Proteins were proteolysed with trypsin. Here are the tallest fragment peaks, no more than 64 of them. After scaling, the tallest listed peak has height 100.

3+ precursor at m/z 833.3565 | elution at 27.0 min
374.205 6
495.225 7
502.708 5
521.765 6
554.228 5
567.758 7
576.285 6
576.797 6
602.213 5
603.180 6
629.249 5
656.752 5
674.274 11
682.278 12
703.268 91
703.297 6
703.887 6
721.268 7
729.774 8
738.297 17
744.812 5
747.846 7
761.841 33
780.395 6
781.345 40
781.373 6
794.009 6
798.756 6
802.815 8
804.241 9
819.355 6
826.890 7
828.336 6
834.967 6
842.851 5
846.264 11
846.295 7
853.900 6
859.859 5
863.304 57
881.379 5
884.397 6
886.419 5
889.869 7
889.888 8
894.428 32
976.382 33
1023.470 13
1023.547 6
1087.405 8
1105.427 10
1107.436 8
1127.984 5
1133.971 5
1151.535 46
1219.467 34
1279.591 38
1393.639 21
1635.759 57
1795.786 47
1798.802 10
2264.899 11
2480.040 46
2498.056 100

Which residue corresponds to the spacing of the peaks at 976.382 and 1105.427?
For a gap of 129.045, the match is glutamate (E), with residue mass 129.043.

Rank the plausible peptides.
#1 NETHAEVLEQQNELC[Carbamidomethyl]PY[Phospho]ESK [98%]

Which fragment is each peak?
2498.056: p; 703.268: y5; 1635.759: b14; 863.304: y6; 1795.786: b15; 1151.535: b10; 781.345: b7; 1279.591: b11; 1219.467: y9; 761.841: b13^2; 976.382: y7; 894.428: b8; 1393.639: b12; 738.297: y11^2; 1023.470: b9; 682.278: b6; 674.274: y10^2; 2264.899: b18; 846.264: y6-17; 1105.427: y8; 729.774: y11-17^2; 889.888: b15-17^2; 1087.405: y8-18; 802.815: y12^2; 567.758: b10-17^2; 1127.984: y18^2